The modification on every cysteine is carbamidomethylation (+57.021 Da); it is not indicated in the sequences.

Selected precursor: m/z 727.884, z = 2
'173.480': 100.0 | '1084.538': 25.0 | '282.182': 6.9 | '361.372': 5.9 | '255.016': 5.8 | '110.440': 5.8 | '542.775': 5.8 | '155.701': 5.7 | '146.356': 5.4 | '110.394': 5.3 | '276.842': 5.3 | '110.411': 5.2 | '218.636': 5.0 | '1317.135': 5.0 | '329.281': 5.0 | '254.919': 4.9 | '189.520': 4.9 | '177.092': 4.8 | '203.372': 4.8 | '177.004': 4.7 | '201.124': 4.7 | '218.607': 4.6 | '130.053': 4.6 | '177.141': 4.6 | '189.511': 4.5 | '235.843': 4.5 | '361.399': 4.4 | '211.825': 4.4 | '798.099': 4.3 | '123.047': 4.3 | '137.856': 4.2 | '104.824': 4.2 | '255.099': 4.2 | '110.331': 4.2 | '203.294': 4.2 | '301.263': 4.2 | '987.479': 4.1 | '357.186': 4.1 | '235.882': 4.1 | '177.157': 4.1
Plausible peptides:
* ISVAPENLGGNLDR, probability 0.60
Neutral mass: 1453.753 Da
Interpreted peaks: {"y9": 987.48, "y10": 1084.54, "y10^2+": 542.78, "b2": 201.12, "b3-H2O": 282.18}

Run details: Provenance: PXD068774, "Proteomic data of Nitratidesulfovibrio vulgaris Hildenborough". The material is from Nitratidesulfovibrio vulgaris str. Hildenborough. Sample details: strain: Hildenborough DSM 644; material: whole cell pellet; treatment: no sulfamethoxazole; dose: 0 µM; medium: hydrogen, acetate, sulfate; time: day 31, late stationary phase; extract: tryptic digest of crude extract. The digesting enzyme was trypsin. The fragmentation method was HCD, and the measurements were made on Orbitrap Fusion.